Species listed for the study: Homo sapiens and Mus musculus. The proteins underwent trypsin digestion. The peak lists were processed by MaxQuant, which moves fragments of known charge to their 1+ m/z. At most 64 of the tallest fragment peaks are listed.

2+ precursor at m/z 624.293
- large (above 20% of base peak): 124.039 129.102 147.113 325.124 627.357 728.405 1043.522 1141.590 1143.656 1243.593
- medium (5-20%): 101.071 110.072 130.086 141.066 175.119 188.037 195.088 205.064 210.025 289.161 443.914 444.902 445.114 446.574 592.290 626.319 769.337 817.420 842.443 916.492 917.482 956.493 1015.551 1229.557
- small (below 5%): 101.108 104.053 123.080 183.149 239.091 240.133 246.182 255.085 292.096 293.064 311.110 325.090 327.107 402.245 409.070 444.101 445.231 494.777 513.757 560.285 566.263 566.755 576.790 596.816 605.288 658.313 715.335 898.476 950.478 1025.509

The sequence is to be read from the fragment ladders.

The neutral mass is 1246.571 Da for the 2+ precursor at m/z 624.293.

Starting from water plus a proton (19.018), the y series reads from the C-terminus:
y1 175.119: +156.101 = R
y2 289.161: +114.042 = N
y3 402.245: +113.084 = L/I
y5 627.357: +225.112 = a gap that fits P + Q (order open)
y6 728.405: +101.048 = T
y7 842.443: +114.038 = N
y8 956.493: +114.050 = N
y9 1043.522: +87.029 = S
From the last y ion to the whole peptide (MH+): 204.06 = a gap that fits G + M(+15.99) (order open)

b ions read from the N-terminal end; the starting point is a proton (1.007):
b2 205.064: +204.057 = a gap that fits G + M(+15.99) (order open)
b3 292.096: +87.032 = S

Partial sequence: [204.057]SNNT[225.112]LNR. Mass does not tell L from I, so L stands for either.

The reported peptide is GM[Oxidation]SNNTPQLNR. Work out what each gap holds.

204.057: GM[Oxidation], 204.057 by calculation
225.112: PQ, 225.111 by calculation
Total: 1246.572 Da calculated, 1246.571 Da from the precursor.

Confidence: 99%
Fragment matches: 175.119 [y1], 289.161 [y2], 402.245 [y3], 627.357 [y5], 728.405 [y6], 842.443 [y7], 956.493 [y8], 1043.522 [y9], 205.064 [b2], 292.096 [b3], 1025.509 [y9-H2O], 513.757 [y9-NH3++], 141.066 [b2-CH4SO], 592.290 [p-CH4SO++], 101.071 [immonium Q], 104.053 [immonium M]